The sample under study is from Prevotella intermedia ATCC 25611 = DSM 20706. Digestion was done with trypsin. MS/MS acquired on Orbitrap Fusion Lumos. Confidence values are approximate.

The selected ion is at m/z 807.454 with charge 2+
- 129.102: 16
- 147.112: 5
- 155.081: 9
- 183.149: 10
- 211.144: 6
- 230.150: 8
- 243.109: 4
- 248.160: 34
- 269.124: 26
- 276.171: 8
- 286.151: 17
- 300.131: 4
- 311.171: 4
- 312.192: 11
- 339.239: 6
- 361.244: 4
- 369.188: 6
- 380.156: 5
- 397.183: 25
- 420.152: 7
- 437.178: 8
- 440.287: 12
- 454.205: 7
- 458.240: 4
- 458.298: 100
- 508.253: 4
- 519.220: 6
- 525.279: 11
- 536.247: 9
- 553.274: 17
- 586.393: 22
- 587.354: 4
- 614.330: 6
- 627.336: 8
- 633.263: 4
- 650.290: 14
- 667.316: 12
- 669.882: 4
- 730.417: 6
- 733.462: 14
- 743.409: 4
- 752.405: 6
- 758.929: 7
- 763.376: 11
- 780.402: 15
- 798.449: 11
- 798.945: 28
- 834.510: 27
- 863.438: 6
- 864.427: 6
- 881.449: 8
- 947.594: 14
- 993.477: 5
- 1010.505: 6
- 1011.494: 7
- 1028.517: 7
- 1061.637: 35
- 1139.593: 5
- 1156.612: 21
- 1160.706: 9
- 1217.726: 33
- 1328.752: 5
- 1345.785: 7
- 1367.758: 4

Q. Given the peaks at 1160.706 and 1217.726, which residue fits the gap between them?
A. Here the gap is 57.020, a match for glycine (G) with its residue mass of 57.021.

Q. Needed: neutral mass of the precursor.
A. 1612.893 Da, i.e. (m/z − 1.00728) × 2.

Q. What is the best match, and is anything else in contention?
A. PGNQGVNLTFKPITK [99%]

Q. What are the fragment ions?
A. 147.11 is y1; 248.16 is y2; 361.24 is y3; 458.30 is y4; 586.39 is y5; 733.46 is y6; 834.51 is y7; 947.59 is y8; 1061.64 is y9; 1160.71 is y10; 1217.73 is y11; 1345.79 is y12; 730.42 is y13 2+; 758.93 is y14 2+; 155.08 is b2; 269.12 is b3; 397.18 is b4; 454.21 is b5; 553.27 is b6; 667.32 is b7; 780.40 is b8; 881.45 is b9; 1028.52 is b10; 1156.61 is b11; 627.34 is b12 2+; 129.10 is y1-H2O; 230.15 is y2-H2O; 440.29 is y4-H2O; 1328.75 is y12-NH3; 380.16 is b4-NH3; 437.18 is b5-NH3; 536.25 is b6-NH3; 650.29 is b7-NH3; 763.38 is b8-NH3; 863.44 is b9-H2O; 864.43 is b9-NH3; 1010.51 is b10-H2O; 1011.49 is b10-NH3; 1139.59 is b11-NH3; 369.19 is a4; 525.28 is a6; 752.41 is a8; 798.45 is prec-H2O 2+; 798.95 is prec-NH3 2+; 183.15 is internal-PI-CO; 211.14 is internal-PI; 243.11 is internal-NQ; 276.17 is internal-FK; 300.13 is internal-GNQ; 312.19 is internal-PIT; 339.24 is internal-KPI

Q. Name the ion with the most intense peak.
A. The signal at m/z 458.298 corresponds to y4, namely the last 4 residues (PITK), charge 1+.

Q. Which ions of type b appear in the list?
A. b2, b3, b4, b5, b6, b7, b8, b9, b10, b11 and b12.

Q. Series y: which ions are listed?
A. y1, y2, y3, y4, y5, y6, y7, y8, y9, y10, y11, y12, y13 and y14.

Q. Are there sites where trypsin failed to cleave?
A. Missed sites: 0.